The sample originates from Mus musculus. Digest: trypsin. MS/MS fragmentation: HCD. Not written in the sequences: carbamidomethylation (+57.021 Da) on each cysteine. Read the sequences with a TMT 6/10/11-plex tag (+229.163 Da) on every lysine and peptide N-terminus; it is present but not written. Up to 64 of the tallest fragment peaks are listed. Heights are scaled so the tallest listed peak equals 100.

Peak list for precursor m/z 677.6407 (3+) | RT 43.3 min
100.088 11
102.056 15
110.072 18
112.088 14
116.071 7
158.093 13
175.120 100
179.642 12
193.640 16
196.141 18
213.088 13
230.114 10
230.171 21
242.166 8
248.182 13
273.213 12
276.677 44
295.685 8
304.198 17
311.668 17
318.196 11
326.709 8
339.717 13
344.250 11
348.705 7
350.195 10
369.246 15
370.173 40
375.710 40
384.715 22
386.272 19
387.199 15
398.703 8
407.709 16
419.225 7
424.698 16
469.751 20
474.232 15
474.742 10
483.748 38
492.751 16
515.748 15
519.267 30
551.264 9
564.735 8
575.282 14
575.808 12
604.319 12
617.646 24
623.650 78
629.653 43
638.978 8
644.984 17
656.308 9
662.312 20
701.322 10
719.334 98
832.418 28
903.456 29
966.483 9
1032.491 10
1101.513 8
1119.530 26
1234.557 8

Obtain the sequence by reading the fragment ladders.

In neutral form, the 3+ precursor at m/z 677.6407 has a mass of 2029.900 Da.

y ladder as read from the C-terminus, with water plus a proton (19.018) as the base:
y1 175.120: +156.102 = R
y3 387.199: +212.079 = possibly D + P (order not shown)
y4 474.232: +87.033 = S
y5 575.282: +101.050 = T
y6 662.312: +87.030 = S
y7 719.334: +57.022 = G
y8 832.418: +113.084 = L/I
y9 903.456: +71.038 = A
y10 1032.491: +129.035 = E
y11 1119.530: +87.039 = S
y12 1234.557: +115.027 = D
Remaining mass between the last y ion and MH+: 796.35 = an unread stretch

Together the steps give [gap 796.35]DSEALGSTS[gap 212.079]R, with each open stretch written as its mass. L = Leu or Ile.

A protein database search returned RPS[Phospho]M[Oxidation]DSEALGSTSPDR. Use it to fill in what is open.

796.35 Da is [TMT6plex]-RPS[Phospho]M[Oxidation], whose residues add up to 796.351.
212.079 Da is PD, whose residues add up to 212.080.
The whole peptide comes to 2029.898 Da, against 2029.900 measured.

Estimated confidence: secure, 99%
Peak identities: [(175.120, "y1+"), (719.334, "y7+"), (276.677, "b3-H3PO4++"), (370.173, "y3-NH3+"), (903.456, "y9+"), (832.418, "y8+"), (1119.530, "y11+"), (230.171, "intact tag"), (662.312, "y6+"), (386.272, "b1+"), (644.984, "prec-H3PO4+++"), (193.640, "b1++"), (407.709, "b5-H3PO4++"), (515.748, "b7-H3PO4++"), (474.232, "y4+"), (387.199, "y3+"), (102.056, "immonium E"), (112.088, "immonium R-NH3"), (575.282, "y5+"), (158.093, "y1-NH3+"), (213.088, "internal PD"), (701.322, "y7-H2O+"), (1032.491, "y10+"), (350.195, "b4-H3PO4++"), (551.264, "b8-H3PO4++"), (656.308, "prec-CH4SO+++"), (1101.513, "b8-H3PO4+"), (1234.557, "y12+"), (242.166, "b2++"), (564.735, "b7++")]